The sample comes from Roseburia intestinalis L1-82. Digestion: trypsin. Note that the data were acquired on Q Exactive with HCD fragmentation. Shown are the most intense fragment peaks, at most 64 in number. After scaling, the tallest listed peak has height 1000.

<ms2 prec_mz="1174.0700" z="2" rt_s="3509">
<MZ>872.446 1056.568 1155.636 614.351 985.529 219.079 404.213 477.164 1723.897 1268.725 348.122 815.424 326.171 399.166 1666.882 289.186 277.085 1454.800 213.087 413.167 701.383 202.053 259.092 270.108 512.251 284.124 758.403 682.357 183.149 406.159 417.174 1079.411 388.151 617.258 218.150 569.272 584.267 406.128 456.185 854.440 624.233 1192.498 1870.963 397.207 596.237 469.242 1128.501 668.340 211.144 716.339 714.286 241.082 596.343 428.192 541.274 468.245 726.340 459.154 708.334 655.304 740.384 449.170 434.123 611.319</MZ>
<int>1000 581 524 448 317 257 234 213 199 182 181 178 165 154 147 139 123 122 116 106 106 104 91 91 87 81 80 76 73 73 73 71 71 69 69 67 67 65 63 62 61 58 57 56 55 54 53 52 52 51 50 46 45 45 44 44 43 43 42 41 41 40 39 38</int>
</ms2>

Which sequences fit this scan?
AM[+15.9949]EEFGPDWIVAIGGGSPIDAAK [0.99]

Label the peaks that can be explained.
PI-CO internal 183.149
PI internal 211.144
PD internal 213.087
y2 218.150
b2 219.079
EE-H2O internal 241.082
EE internal 259.092
GPD internal 270.108
M[+15.9949]E internal 277.085
b3-CH4SO 284.124
y3 289.186
PID internal 326.171
b3 348.122
EEF-H2O internal 388.151
PIDA internal 397.207
PDW internal 399.166
y4 404.213
M[+15.9949]EE internal 406.128
EEF internal 406.159
b4-CH4SO 413.167
FGPD internal 417.174
a4 449.170
GPDW internal 456.185
b4-H2O 459.154
PIDAA internal 468.245
b4 477.164
PDWI internal 512.251
a5 596.237
y6-H2O 596.343
PDWIV internal 611.319
y6 614.351
b6-CH4SO 617.258
b5 624.233
PDWIVA internal 682.357
y7 701.383
y8 758.403
y9 815.424
y10-H2O 854.440
y10 872.446
y11 985.529
y12 1056.568
b9 1079.411
b10-CH4SO 1128.501
y13 1155.636
b10 1192.498
y14 1268.725
y15 1454.800
y17 1666.882
y18 1723.897
y19 1870.963

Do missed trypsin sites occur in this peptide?
No site was missed.

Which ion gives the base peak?
Ion y10 is the peak at m/z 872.446: the last 10 residues (GGGSPIDAAK), charge 1+.

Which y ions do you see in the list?
y2, y3, y4, y6, y7, y8, y9, y10, y11, y12, y13, y14, y15, y17, y18 and y19.

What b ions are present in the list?
b2, b3, b4, b5, b9 and b10.